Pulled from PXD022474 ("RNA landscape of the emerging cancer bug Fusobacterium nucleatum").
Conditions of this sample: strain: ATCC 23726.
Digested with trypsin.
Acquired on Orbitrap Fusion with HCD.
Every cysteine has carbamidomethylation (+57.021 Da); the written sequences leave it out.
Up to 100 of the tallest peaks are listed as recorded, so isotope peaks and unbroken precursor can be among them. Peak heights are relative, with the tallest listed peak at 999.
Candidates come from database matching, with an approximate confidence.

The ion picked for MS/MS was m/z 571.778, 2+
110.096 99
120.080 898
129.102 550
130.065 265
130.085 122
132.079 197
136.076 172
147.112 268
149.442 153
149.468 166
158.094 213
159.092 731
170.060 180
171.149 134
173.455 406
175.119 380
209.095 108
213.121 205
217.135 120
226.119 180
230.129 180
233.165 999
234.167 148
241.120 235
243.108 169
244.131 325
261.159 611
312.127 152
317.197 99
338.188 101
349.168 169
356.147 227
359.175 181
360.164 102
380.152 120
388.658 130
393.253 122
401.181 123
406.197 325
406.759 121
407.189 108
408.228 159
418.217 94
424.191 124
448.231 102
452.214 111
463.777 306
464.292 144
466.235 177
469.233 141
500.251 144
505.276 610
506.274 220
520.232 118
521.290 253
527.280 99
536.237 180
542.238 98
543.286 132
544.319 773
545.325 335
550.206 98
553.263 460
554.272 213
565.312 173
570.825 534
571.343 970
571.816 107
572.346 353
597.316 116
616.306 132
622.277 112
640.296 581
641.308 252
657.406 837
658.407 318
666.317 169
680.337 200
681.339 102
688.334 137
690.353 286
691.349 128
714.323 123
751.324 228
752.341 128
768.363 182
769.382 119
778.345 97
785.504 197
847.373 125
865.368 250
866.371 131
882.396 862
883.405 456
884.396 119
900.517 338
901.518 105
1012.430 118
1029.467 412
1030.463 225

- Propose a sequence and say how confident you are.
  IFNQSFGSDK
Conf.: secure, 99%

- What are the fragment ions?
  a2 233.165
Imm-F 120.080
y8 882.396
b2 261.159
y6 640.296
y1-H2O 129.102
y5 553.263
y8 isotope 883.405
y9 1029.467
y2-H2O 244.131
y4 406.197
y1 147.112
y8-NH3 865.368
y7-NH3 751.324
y9 isotope 1030.463
y7 768.363
y5-NH3 536.237
y3 349.168
a2 isotope 234.167
y8-NH3 isotope 866.371
y1-NH3 130.085
y9-NH3 1012.430
y6-H2O 622.277

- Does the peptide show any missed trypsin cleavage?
  No, none.

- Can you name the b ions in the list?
  b2.